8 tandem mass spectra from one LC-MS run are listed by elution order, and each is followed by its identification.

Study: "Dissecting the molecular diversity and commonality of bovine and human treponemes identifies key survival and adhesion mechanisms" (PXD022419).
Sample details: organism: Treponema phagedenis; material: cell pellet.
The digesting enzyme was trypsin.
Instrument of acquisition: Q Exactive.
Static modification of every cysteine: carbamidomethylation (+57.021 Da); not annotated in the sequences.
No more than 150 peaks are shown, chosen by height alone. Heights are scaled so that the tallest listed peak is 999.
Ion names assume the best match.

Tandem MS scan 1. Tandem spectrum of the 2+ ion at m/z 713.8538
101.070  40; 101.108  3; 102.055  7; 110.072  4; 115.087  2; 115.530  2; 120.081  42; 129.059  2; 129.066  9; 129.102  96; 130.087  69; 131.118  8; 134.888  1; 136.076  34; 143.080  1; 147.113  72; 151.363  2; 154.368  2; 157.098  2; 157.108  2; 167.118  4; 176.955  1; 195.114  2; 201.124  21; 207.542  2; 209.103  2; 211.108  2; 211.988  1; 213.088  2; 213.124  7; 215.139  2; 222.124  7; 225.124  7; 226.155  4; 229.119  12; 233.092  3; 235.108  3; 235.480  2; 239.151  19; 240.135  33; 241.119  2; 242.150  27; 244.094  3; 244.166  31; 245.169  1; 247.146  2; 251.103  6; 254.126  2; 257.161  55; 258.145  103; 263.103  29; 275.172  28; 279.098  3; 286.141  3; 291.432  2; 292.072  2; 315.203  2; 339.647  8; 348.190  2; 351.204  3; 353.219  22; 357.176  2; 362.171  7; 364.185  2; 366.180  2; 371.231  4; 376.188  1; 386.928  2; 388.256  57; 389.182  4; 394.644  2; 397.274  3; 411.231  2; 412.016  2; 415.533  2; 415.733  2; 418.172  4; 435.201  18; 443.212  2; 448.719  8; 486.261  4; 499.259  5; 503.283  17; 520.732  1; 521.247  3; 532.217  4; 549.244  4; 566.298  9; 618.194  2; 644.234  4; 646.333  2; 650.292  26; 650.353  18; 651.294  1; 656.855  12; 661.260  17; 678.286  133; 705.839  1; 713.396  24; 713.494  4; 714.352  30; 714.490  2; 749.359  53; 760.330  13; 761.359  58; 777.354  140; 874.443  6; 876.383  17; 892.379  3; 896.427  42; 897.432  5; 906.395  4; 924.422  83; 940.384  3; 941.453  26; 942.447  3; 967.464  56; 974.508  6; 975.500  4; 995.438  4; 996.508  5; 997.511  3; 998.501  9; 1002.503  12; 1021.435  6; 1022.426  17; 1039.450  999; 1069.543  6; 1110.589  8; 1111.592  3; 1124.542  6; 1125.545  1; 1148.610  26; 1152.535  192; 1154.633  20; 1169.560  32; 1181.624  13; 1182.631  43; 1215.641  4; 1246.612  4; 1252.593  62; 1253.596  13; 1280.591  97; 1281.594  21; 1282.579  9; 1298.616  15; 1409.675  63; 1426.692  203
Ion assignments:
147.113 y1+ +K
275.172 y2+ +Q
388.256 y3+ +L
503.283 y4+ +D
650.353 y5+ +F
1148.610 y9+
279.098 b2+ +YD
435.201 b3+ +R
549.244 b4+ +N
678.286 b5+ +E
339.647 b5++
777.354 b6+ +V
389.182 b6++
924.422 b7+ +F
1039.450 b8+ +D
1152.535 b9+ +L
1280.591 b10+ +Q
129.102 y1-H2O+
130.087 y1-NH3+
257.161 y2-H2O+
258.145 y2-NH3+
371.231 y3-NH3+
486.261 y4-NH3+
566.298 y9-NH3++
1246.612 y10-NH3+
418.172 b3-NH3+
532.217 b4-NH3+
661.260 b5-NH3+
760.330 b6-NH3+
1021.435 b8-H2O+
1022.426 b8-NH3+
251.103 a2+
521.247 a4+
650.292 a5+
749.359 a6+
896.427 a7+
1124.542 a9+
1252.593 a10+
1426.692 precursor+
201.124 internal EV-CO
211.108 internal EV-H2O
229.119 internal EV
235.108 internal FD-CO
242.150 internal LQ
244.094 internal NE
247.146 internal VF
263.103 internal FD
357.176 internal DLQ
362.171 internal VFD
376.188 internal EVF
499.259 internal RNEV
101.070 Imm-Q
101.108 Imm-K
102.055 Imm-E
120.081 Imm-F
136.076 Imm-Y
651.294 a5+ iso1
897.432 a7+ iso1
1125.545 a9+ iso1
1253.596 a10+ iso1
1281.594 b10+ iso1
Best candidate: YDRNEVFDLQK
Conf.: 99%
Competing matches: none found
Modified residues: none
Elemental formula: C63H95N17O21
Intensity explained: 80%
Bonds covered: 9 of 10

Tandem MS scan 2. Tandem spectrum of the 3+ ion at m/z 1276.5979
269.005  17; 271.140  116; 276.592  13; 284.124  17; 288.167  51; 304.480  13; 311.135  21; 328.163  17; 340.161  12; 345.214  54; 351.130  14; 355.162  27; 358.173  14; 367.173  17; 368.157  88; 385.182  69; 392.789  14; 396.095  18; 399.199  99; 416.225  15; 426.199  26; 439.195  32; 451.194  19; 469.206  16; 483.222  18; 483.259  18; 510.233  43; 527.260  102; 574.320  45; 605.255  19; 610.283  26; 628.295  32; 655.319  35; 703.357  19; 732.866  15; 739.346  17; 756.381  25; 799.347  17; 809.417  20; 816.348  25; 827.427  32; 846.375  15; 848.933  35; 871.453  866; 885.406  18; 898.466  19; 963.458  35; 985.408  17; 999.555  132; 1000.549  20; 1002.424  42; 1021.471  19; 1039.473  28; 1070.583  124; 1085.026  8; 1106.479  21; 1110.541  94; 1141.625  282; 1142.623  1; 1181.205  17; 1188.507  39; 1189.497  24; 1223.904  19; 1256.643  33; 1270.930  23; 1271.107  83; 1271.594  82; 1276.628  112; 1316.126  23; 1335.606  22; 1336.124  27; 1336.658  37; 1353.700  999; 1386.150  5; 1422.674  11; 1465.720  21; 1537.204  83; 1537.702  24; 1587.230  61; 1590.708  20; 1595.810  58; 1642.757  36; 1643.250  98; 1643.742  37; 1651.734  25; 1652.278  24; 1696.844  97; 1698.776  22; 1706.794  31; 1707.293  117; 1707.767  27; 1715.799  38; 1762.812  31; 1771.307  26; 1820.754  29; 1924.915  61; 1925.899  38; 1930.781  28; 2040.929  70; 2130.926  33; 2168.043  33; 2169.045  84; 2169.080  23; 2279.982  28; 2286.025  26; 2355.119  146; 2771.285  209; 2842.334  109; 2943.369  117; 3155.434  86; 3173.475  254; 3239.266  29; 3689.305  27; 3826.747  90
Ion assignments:
345.214 y3+ +TPK
574.320 y5+ +QT
703.357 y6+ +E
871.453 y8+ +PA
999.555 y9+ +K
1070.583 y10+ +A
1141.625 y11+ +A
1256.643 y12+ +D
1353.700 y13+ +P
1595.810 y15+ +NQ
1696.844 y16+ +T
848.933 y16++
963.458 y18++ +ND
2040.929 y19+ +D
2169.045 y20+ +K
1085.026 y20++
2355.119 y21+ +W
1271.107 y22++ +W
1335.606 y23++ +E
2771.285 y24+ +T
1386.150 y24++
2842.334 y25+ +A
2943.369 y26+ +T
3173.475 y28+ +TE
1587.230 y28++
271.140 b3+ +AAQ
399.199 b4+ +Q
527.260 b5+ +Q
655.319 b6+ +Q
885.406 b8+ +TE
756.381 y7-H2O+
1336.658 y13-NH3+
732.866 y14-NH3++
3155.434 y28-H2O+
1642.757 y29-NH3++
1706.794 y30-NH3++
510.233 b5-NH3+
739.346 b7-NH3+
1039.473 b10-H2O+
1270.930 precursor-NH3+++
284.124 internal PDA
328.163 internal AQQ
340.161 internal NQP
355.162 internal PDAA
358.173 internal QQT
385.182 internal QQQ
426.199 internal PAEQ
483.259 internal PDAAK
628.295 internal PAEQTT
1142.623 y11+ iso1
1643.250 y29-NH3++ iso1
1643.742 y29-NH3++ iso2
1707.293 y30-NH3++ iso1
Best candidate: AAQQQQTETATEWWKDNDTNQPDAAKPAEQTTPK
Conf.: 99%
Competing matches: none found
Modified residues: none
Elemental formula: C162H247N47O61
Intensity explained: 73%
Bonds covered: 24 of 33

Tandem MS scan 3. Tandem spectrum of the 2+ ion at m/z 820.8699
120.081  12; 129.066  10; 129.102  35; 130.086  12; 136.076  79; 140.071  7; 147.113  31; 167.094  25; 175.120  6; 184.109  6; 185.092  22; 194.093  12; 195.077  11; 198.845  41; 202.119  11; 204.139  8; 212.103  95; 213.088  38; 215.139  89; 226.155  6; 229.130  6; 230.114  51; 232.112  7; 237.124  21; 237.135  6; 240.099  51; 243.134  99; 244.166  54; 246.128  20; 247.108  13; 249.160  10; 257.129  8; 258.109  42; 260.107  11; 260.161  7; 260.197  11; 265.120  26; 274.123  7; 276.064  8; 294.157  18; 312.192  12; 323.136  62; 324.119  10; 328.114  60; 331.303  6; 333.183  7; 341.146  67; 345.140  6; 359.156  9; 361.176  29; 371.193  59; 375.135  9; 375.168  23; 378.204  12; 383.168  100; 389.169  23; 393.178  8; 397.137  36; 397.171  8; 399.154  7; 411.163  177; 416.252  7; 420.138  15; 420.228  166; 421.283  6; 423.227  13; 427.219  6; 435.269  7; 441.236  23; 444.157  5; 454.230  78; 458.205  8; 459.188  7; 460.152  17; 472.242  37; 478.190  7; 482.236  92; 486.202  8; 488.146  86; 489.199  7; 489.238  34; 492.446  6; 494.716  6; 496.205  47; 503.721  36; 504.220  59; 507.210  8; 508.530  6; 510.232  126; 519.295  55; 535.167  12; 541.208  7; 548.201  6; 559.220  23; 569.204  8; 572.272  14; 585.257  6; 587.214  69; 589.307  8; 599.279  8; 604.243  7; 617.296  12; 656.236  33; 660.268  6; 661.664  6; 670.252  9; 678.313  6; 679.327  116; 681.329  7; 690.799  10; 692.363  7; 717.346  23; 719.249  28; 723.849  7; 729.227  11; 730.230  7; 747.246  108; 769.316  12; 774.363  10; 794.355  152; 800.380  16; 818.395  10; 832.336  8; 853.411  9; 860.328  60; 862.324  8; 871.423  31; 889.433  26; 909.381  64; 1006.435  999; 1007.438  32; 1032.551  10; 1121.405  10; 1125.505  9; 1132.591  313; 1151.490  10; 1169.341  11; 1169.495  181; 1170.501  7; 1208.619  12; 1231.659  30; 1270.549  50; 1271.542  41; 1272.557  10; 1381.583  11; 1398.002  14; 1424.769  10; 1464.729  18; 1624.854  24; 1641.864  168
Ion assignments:
147.113 y1+ +K
260.197 y2+ +I
420.228 y3+ +C
519.295 y4+ +V
679.327 y5+ +C
794.355 y6+ +D
909.381 y7+ +D
1006.435 y8+ +P
503.721 y8++
1169.495 y9+ +Y
585.257 y9++
1270.549 y10+ +T
243.134 b2+ +IE
371.193 b3+ +Q
472.242 b4+ +T
129.102 y1-H2O+
130.086 y1-NH3+
389.169 y6-NH3++
494.716 y8-H2O++
1151.490 y9-H2O+
1381.583 y11-NH3+
690.799 y11-H2O++
454.230 b4-H2O+
617.296 b5-H2O+
215.139 a2+
185.092 internal PD-CO
202.119 internal QT-CO
212.103 internal QT-H2O
213.088 internal PD
230.114 internal QT
232.112 internal CV-CO
237.124 internal TY-CO
240.099 internal EQ-H2O
246.128 internal CI-CO
247.108 internal TY-H2O
258.109 internal EQ
260.107 internal CV
265.120 internal TY
274.123 internal CI
276.064 internal DC
328.114 internal PDD
341.146 internal EQT-H2O
359.156 internal EQT
375.135 internal DCV
375.168 internal QTY-H2O
393.178 internal QTY
420.138 internal CVC
488.146 internal PDDC
535.167 internal DCVC
587.214 internal PDDCV
747.246 internal PDDCVC
136.076 Imm-Y
1007.438 y8+ iso1
1170.501 y9+ iso1
1271.542 y10+ iso1
Best candidate: IEQTYPDDCVCIK
Conf.: 99%
Competing matches: none found
Modified residues: only the fixed ones
Elemental formula: C69H109N17O25S2
Intensity explained: 60%
Bonds covered: 11 of 12
Probable second peptide in the scan: SEGHVPLTEFETAPK/2 at m/z 821.41, with y2+ 244.166, b4+ 411.163, y4+ 416.252, b5+ 510.232, y6+ 692.363, y10+ 1132.591, y11+ 1231.659

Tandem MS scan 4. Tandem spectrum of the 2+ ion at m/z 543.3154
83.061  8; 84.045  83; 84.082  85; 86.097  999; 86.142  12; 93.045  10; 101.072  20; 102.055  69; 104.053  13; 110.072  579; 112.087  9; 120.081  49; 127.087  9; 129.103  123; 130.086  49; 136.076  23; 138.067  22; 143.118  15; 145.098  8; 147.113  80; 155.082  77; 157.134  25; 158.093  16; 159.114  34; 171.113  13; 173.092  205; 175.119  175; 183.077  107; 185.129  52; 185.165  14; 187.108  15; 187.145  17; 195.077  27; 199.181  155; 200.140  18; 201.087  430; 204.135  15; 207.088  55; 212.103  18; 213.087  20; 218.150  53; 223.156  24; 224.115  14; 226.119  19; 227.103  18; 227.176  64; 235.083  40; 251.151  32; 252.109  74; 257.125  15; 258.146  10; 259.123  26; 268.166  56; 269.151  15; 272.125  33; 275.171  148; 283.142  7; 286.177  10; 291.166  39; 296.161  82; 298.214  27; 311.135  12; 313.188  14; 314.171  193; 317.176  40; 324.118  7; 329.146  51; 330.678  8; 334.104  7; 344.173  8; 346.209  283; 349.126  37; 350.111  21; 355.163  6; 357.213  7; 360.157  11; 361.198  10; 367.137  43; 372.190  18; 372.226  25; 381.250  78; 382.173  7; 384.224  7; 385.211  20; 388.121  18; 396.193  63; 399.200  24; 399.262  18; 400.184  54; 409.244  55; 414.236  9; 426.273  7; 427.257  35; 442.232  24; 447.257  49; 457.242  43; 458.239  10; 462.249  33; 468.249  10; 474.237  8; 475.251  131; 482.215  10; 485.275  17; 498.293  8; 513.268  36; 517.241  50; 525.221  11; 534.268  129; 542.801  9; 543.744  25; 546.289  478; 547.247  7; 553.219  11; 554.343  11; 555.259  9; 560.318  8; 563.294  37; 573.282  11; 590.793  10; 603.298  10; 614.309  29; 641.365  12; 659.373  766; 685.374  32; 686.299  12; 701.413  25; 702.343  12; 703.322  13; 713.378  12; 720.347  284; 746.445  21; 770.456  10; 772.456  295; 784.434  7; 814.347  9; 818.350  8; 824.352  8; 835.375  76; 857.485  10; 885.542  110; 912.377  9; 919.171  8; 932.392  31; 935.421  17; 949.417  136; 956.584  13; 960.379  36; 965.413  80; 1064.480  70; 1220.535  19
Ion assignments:
147.113 y1+ +K
218.150 y2+ +A
275.171 y3+ +G
346.209 y4+ +A
475.251 y5+ +E
546.289 y6+ +A
659.373 y7+ +I
772.456 y8+ +I
885.542 y9+ +L
956.584 y10+ +A
201.087 b2+ +EA
314.171 b3+ +L
427.257 b4+ +I
129.103 y1-H2O+
130.086 y1-NH3+
200.140 y2-H2O+
258.146 y3-NH3+
457.242 y5-H2O+
641.365 y7-H2O+
183.077 b2-H2O+
296.161 b3-H2O+
409.244 b4-H2O+
102.055 a1+
173.092 a2+
286.177 a3+
399.262 a4+
157.134 internal AL-CO
185.129 internal AL
199.181 internal LI-CO
227.176 internal LI
272.125 internal AEA
298.214 internal ALI
329.146 internal AEAG
385.211 internal IAEA
84.045 Imm-E-H2O
84.082 Imm-K-NH3
86.097 Imm-L/I
Best candidate: EALIIAEAGAK
Conf.: 99%
Competing matches: none found
Modified residues: none
Elemental formula: C48H84N12O16
Intensity explained: 59%
Bonds covered: 10 of 10
Probable second peptide in the scan: HNDWPFDR/2 at m/z 543.74, with y1+ 175.119, b2+ 252.109, b3+ 367.137, y4+ 534.268, b4+ 553.219, y5+ 720.347, y6+ 835.375, y7+ 949.417

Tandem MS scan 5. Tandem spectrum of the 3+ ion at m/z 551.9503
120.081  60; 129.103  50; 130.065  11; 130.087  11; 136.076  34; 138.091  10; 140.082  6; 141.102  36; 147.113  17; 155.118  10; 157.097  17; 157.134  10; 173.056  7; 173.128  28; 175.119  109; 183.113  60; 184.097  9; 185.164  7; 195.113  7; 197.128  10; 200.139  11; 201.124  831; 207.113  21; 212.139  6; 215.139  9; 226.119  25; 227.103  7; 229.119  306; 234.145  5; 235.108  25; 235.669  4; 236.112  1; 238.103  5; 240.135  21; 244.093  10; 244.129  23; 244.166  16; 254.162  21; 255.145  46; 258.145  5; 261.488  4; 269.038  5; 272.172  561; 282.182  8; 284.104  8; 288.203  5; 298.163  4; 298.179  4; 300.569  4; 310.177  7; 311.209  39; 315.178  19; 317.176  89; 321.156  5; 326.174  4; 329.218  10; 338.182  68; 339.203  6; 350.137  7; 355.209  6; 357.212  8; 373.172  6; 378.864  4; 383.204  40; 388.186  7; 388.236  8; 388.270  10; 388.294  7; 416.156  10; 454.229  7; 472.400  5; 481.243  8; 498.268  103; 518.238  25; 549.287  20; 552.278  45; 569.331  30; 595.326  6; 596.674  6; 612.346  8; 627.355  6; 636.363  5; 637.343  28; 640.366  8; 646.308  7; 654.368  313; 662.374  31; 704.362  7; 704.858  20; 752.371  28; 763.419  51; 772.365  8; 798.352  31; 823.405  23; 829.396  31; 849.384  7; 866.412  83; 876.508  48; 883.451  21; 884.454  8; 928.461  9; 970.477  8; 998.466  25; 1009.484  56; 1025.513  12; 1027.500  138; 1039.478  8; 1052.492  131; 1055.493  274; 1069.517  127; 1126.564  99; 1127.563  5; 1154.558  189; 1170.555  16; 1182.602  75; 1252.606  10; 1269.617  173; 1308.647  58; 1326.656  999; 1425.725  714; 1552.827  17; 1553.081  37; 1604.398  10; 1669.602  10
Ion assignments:
175.119 y1+ +R
272.172 y2+ +P
498.268 y4+ +PE
654.368 y5+ +R
1069.517 y8+ +WND
1182.602 y9+ +I
1326.656 y11+ +GS
1425.725 y12+ +V
229.119 b2+ +DL
254.162 y2-H2O+
255.145 y2-NH3+
383.204 y3-H2O+
481.243 y4-NH3+
636.363 y5-H2O+
637.343 y5-NH3+
752.371 y6-NH3+
866.412 y7-NH3+
1052.492 y8-NH3+
1252.606 y10-NH3+
1308.647 y11-H2O+
704.362 y12-H2O++
704.858 y12-NH3++
310.177 b3-H2O+
454.229 b5-H2O+
201.124 a2+
129.103 internal VG-CO
157.097 internal VG
226.119 internal VGS-H2O
227.103 internal PE
240.135 internal GSI-H2O
244.129 internal VGS
258.145 internal GSI
357.212 internal LVGS
416.156 internal WND
Best candidate: DLVGSIWNDRPEPR
Conf.: 99%
Competing matches: none found
Modified residues: none
Elemental formula: C72H112N22O23
Intensity explained: 68%
Bonds covered: 8 of 13

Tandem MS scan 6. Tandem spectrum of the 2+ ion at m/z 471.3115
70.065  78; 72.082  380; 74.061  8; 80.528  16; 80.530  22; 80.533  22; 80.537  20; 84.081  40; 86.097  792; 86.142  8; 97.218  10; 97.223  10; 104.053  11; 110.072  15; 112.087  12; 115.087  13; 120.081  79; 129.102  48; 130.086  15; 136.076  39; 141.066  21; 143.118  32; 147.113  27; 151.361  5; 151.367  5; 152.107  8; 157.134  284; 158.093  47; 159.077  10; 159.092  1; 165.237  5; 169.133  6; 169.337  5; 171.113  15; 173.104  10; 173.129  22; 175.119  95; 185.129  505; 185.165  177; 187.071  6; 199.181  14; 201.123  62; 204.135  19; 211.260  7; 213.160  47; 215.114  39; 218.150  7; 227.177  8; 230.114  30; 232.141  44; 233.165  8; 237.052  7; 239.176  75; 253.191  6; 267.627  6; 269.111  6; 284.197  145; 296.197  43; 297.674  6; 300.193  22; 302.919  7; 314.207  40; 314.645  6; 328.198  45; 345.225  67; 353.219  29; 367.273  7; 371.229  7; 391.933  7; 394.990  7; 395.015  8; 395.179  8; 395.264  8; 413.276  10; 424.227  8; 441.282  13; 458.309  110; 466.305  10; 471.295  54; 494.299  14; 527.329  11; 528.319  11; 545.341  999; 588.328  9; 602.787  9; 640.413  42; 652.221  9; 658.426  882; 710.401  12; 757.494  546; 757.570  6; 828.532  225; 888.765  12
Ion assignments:
175.119 y1+ +R
232.141 y2+ +G
345.225 y3+ +L
458.309 y4+ +L
545.341 y5+ +S
658.426 y6+ +I
757.494 y7+ +V
828.532 y8+ +A
185.129 b2+ +LA
284.197 b3+ +V
158.093 y1-NH3+
215.114 y2-NH3+
328.198 y3-NH3+
441.282 y4-NH3+
527.329 y5-H2O+
528.319 y5-NH3+
640.413 y6-H2O+
466.305 b5-H2O+
157.134 a2+
143.118 internal AV-CO
171.113 internal AV
173.129 internal IS-CO
185.165 internal VI-CO
199.181 internal LL-CO
201.123 internal IS
213.160 internal VI
227.177 internal LL
296.197 internal ISL-H2O
300.193 internal VIS
314.207 internal ISL
371.229 internal AVIS
413.276 internal VISL
72.082 Imm-V
86.097 Imm-L/I
112.087 Imm-R-NH3
Best candidate: LAVISLLGR
Conf.: 99%
Competing matches: none found
Modified residues: none
Elemental formula: C43H80N12O11
Intensity explained: 86%
Bonds covered: 8 of 8

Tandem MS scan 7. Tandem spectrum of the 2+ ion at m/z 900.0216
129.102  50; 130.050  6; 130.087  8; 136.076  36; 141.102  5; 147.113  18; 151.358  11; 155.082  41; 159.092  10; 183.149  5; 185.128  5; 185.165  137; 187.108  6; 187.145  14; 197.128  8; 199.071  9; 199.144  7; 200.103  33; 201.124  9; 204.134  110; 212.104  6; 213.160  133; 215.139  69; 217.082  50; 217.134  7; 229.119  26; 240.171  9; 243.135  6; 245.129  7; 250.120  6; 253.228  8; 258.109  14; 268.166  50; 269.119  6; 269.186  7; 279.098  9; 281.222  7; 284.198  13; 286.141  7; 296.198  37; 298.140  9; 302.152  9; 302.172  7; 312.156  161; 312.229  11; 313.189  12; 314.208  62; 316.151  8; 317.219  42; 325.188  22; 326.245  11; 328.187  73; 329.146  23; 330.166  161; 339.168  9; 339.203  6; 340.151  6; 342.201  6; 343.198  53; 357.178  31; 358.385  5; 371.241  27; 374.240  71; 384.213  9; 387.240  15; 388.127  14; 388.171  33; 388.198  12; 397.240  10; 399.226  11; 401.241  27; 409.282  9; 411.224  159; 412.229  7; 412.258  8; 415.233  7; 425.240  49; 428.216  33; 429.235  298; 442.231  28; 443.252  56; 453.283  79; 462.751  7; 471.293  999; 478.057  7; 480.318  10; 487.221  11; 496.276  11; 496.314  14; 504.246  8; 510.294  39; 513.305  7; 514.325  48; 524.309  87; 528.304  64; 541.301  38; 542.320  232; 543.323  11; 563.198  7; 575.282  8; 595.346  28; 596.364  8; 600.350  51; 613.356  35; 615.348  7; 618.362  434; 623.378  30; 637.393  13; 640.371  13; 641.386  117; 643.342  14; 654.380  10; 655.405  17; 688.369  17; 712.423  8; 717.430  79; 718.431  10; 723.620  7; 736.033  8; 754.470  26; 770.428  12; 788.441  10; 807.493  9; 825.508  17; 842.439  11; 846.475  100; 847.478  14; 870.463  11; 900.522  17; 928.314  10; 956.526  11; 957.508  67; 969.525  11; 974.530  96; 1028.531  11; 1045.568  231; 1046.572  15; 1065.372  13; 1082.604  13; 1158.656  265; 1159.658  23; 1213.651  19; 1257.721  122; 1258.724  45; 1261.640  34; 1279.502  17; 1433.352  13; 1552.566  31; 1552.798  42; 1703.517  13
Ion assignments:
147.113 y1+ +K
204.134 y2+ +G
317.219 y3+ +L
374.240 y4+ +G
471.293 y5+ +P
618.362 y6+ +F
717.430 y7+ +V
846.475 y8+ +E
974.530 y9+ +Q
1045.568 y10+ +A
1158.656 y11+ +L
1257.721 y12+ +V
213.160 b2+ +VI
328.187 b3+ +D
429.235 b4+ +T
542.320 b5+ +L
641.386 b6+ +V
754.470 b7+ +L
825.508 b8+ +A
1082.604 b10+ +QE
129.102 y1-H2O+
130.087 y1-NH3+
187.108 y2-NH3+
956.526 y9-H2O+
957.508 y9-NH3+
411.224 b4-H2O+
524.309 b5-H2O+
623.378 b6-H2O+
807.493 b8-H2O+
185.165 a2+
401.241 a4+
514.325 a5+
155.082 internal PG
185.128 internal LA
187.145 internal TL-CO
197.128 internal TL-H2O
199.071 internal DT-H2O
200.103 internal AQ
201.124 internal ID-CO
215.139 internal TL
217.082 internal DT
217.134 internal FP-CO
229.119 internal ID
245.129 internal FP
258.109 internal QE
268.166 internal PGL
284.198 internal VLA
296.198 internal TLV-H2O
302.152 internal FPG
312.156 internal IDT-H2O
313.189 internal LAQ
314.208 internal TLV
325.188 internal PGLG
326.245 internal LVL
329.146 internal AQE
330.166 internal IDT
339.168 internal QEV-H2O
357.178 internal QEV
412.258 internal VLAQ
415.233 internal FPGL
428.216 internal AQEV
442.231 internal LAQE
443.252 internal IDTL
504.246 internal QEVF
412.229 b4-H2O+ iso1
543.323 b5+ iso1
718.431 y7+ iso1
847.478 y8+ iso1
1046.572 y10+ iso1
1159.658 y11+ iso1
1258.724 y12+ iso1
Best candidate: VIDTLVLAQEVFPGLGK
Conf.: 99%
Competing matches: none found
Modified residues: none
Elemental formula: C84H139N19O24
Intensity explained: 81%
Bonds covered: 15 of 16

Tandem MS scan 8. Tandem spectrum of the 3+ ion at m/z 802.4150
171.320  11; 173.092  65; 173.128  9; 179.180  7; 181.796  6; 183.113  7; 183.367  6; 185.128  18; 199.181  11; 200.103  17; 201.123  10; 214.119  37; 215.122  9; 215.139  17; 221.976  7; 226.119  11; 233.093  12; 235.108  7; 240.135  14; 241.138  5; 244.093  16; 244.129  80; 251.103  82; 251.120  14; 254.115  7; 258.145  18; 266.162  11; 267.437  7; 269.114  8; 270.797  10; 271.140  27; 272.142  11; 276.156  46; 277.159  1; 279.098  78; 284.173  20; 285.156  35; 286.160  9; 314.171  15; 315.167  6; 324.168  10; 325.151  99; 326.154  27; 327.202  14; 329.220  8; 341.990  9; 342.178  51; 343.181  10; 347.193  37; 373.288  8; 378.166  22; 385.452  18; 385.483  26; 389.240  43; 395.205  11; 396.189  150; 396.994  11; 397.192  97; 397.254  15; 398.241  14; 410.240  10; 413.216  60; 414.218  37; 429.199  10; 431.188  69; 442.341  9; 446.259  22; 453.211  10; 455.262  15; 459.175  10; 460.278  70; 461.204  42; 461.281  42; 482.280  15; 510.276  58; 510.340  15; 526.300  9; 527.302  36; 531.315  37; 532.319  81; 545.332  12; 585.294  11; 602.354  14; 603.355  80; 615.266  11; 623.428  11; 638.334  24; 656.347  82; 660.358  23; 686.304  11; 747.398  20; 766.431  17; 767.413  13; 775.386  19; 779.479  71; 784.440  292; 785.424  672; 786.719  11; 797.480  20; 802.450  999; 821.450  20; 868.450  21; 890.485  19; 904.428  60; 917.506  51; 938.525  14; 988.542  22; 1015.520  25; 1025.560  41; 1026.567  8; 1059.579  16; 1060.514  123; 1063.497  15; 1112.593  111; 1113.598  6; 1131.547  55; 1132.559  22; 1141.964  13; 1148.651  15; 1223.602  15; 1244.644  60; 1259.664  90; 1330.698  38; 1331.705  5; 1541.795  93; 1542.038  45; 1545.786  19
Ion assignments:
284.173 y2+ +HK
397.254 y3+ +L
510.340 y4+ +I
623.428 y5+ +I
938.525 y8+ +ADE
1025.560 y9+ +S
1112.593 y10+ +S
1259.664 y11+ +F
1330.698 y12+ +A
1545.786 y14+ +SQ
173.092 b2+ +TA
244.129 b3+ +A
266.162 y2-H2O+
226.119 b3-H2O+
1026.567 y9+ iso1
1113.598 y10+ iso1
1331.705 y12+ iso1
Best candidate: TAALLNEFSQAFSSADEIILHK
Conf.: 90%
Competing matches: none found
Modified residues: none
Elemental formula: C108H169N27O35
Intensity explained: 10%
Bonds covered: 12 of 21
Probable second peptide in the scan: DYVTVEGELGVLAGVEDDVVAEK/3 at m/z 802.74, with y2+ 276.156, b2+ 279.098, y3+ 347.193, b3+ 378.166, y4+ 446.259, y5+ 545.332, y6+ 660.358, y7+ 775.386, y8+ 904.428, y10+ 1060.514, b10+ 1063.497, y11+ 1131.547, y12+ 1244.644